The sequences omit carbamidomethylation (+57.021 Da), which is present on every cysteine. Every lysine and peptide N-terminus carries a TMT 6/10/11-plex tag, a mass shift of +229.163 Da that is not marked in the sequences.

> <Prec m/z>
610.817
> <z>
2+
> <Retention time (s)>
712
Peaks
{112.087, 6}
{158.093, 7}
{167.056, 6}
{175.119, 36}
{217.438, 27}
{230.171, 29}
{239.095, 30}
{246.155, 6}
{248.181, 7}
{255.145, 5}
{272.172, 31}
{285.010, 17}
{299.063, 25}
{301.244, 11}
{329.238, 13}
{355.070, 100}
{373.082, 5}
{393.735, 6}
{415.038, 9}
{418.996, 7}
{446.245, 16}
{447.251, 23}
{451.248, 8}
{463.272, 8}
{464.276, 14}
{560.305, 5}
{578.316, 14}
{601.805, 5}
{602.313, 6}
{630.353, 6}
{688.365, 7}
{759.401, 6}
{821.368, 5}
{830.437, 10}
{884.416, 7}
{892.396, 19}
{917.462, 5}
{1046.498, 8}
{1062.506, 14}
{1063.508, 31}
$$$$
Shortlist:
1) VACQAASER (0.99)
Modified residues: only the fixed ones; Theoretical neutral mass: 1219.6182 Da; Bond coverage: 7 of 8; Source protein: Unconventional myosin-XIX (Myo19, D3Z8I9); Protein positions: 225-233; Species: Rattus norvegicus; Measured neutral mass: 1219.619 Da
Peaks accounted for:
112.087 → imm(R-NH3)
158.093 → y1-NH3
175.119 → y1
230.171 → whole tag
301.244 → a1
329.238 → b1
560.305 → b3
601.805 → prec-H2O^2
688.365 → b4
759.401 → b5
830.437 → b6
892.396 → y8
917.462 → b7
1046.498 → b8

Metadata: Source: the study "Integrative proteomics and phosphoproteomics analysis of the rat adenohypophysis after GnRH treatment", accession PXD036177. The biological material was derived from Rattus norvegicus. Sample conditions: material: adenohypophysis; multiplexed conditions: negative control and GnRH (gonadorelin) treated. Protein cleavage by trypsin. Data were collected with HCD fragmentation on Q Exactive HF.